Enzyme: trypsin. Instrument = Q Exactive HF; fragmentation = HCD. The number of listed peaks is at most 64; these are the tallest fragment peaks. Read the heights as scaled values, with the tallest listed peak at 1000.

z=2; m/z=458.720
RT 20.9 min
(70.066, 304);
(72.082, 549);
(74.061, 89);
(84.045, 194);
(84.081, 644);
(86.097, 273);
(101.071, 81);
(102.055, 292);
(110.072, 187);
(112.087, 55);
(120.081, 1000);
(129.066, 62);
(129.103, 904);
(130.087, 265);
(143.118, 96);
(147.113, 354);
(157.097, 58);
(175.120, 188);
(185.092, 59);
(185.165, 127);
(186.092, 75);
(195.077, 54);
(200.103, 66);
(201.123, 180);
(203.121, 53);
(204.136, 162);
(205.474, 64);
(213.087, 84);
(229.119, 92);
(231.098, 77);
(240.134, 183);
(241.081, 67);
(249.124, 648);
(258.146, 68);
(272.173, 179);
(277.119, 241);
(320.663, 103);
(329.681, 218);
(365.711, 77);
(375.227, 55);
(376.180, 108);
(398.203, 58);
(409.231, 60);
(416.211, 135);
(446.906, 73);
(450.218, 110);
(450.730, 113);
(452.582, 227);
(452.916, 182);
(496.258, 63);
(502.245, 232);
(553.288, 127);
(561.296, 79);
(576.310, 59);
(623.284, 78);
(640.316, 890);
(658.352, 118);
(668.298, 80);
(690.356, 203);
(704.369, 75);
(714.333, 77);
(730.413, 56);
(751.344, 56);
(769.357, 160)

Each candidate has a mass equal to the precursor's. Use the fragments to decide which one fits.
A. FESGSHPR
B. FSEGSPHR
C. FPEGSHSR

Best fit: A
Series b and y, matched ions: 9 for A, 5 for B and 2 for C.

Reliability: secure
What each peak is:
| m/z | ion |
|---|---|
| 175.120 | y1 |
| 272.173 | y2 |
| 409.231 | y3 |
| 496.258 | y4 |
| 553.288 | y5 |
| 640.316 | y6 |
| 320.663 | y6^2 |
| 769.357 | y7 |
| 277.119 | b2 |
| 623.284 | y6-17 |
| 751.344 | y7-18 |
| 376.180 | y7-18^2 |
| 249.124 | a2 |
| 70.066 | P immonium |
| 84.045 | E-18 immonium |
| 102.055 | E immonium |
| 110.072 | H immonium |
| 112.087 | R-17 immonium |
| 120.081 | F immonium |